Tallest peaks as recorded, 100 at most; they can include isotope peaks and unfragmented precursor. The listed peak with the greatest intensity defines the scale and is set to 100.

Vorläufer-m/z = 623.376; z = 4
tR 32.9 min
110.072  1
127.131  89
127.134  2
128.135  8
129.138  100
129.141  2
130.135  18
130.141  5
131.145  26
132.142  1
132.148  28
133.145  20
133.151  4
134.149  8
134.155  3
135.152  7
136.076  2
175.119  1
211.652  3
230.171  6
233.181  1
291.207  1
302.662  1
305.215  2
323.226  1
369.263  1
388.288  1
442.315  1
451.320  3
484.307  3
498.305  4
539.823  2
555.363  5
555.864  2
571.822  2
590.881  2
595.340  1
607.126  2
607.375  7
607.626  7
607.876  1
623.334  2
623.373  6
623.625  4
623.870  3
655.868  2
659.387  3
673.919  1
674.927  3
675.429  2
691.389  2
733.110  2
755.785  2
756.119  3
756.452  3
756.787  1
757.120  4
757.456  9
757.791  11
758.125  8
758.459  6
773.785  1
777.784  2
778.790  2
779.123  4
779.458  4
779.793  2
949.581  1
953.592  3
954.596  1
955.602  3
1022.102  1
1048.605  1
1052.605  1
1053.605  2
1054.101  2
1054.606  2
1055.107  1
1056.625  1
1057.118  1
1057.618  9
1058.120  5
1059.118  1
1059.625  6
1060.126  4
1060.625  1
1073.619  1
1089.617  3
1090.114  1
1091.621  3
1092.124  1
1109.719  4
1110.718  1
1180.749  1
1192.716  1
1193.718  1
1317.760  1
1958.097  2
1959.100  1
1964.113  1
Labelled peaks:
451.320: y1 +K(+304.21)
442.315: y2(2+) +K(+304.21)
1109.719: y4 +PE
555.363: y4(2+)
1180.749: y5 +A
590.881: y5(2+)
674.927: y7(2+) +PA
369.263: b1(2+) +(+304.21)-K(+304.21)
498.305: b3(2+) +EE
571.822: b4(2+) +M(+15.99)
655.868: b6(2+) +PA
691.389: b7(2+) +A
1317.760: b7-CH4SO
607.375: parent-CH4SO(4+)
623.373: parent(4+)
305.215: cleaved tag
127.131: reporter ion
127.134: reporter ion
128.135: reporter ion
129.138: reporter ion
129.141: reporter ion
130.135: reporter ion
130.141: reporter ion
131.145: reporter ion
132.142: reporter ion
132.148: reporter ion
133.145: reporter ion
133.151: reporter ion
134.149: reporter ion
134.155: reporter ion
135.152: reporter ion
555.864: y4(2+) iso1
607.626: parent-CH4SO(4+) iso1
607.876: parent-CH4SO(4+) iso2
623.625: parent(4+) iso1
675.429: y7(2+) iso1
1110.718: y4 iso1
Ranking:
#1 (+304.21)-K(+304.21)EEM(+15.99)PAAPEK(+304.21)K(+304.21), probability 99%
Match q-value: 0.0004; Species: Mus musculus; Neutral mass: 2489.475 Da

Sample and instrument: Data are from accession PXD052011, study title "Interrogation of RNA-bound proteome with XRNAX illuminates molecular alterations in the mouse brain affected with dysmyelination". Sample origin: Mus musculus. The study used XRNAX RNA-protein interactome capture after UV crosslinking of mouse brain homogenates to profile RNA-bound proteins in dysmyelinated (shiverer) brain compared with wild type, alongside whole brain proteomics. Homogenization by cryo-pulverization or Dounce homogenization was also compared. Samples were TMT-multiplexed, so each run holds several conditions. The protease here was trypsin. Run on Q Exactive HF-X, fragmented with HCD.